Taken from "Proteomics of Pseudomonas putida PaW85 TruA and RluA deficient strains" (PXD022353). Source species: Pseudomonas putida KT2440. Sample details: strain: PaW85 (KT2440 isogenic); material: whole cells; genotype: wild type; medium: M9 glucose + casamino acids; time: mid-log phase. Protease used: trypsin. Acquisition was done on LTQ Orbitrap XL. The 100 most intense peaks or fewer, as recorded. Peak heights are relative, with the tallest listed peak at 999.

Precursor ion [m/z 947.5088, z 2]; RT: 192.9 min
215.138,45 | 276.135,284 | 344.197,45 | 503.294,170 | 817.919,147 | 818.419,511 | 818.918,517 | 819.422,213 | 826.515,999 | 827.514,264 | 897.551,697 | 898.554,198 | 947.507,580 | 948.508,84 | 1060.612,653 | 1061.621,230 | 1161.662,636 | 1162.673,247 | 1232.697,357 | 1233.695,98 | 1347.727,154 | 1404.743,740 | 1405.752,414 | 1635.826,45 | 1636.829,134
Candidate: LTFQGDATYAPLLGTVAR 99%
Mods: none | Precursor error: +1.8 ppm | Cleavages seen: 9 of 17 | Source protein: Methionine import ATP-binding protein MetN 1 (metN1, Q88RL5) | Position in protein: 267-284 | Species: Pseudomonas putida | Observed mass: 1893.003 Da
Peak identities: 503.294 y5, 826.515 y8, 897.551 y9, 1060.612 y10, 1161.662 y11, 1232.697 y12, 1347.727 y13, 1404.743 y14, 215.138 b2, 344.197 b3-H2O, 947.507 p^2, 276.135 internal-FQ, 827.514 y8 13C, 898.554 y9 13C, 1061.621 y10 13C, 1162.673 y11 13C, 1233.695 y12 13C, 1405.752 y14 13C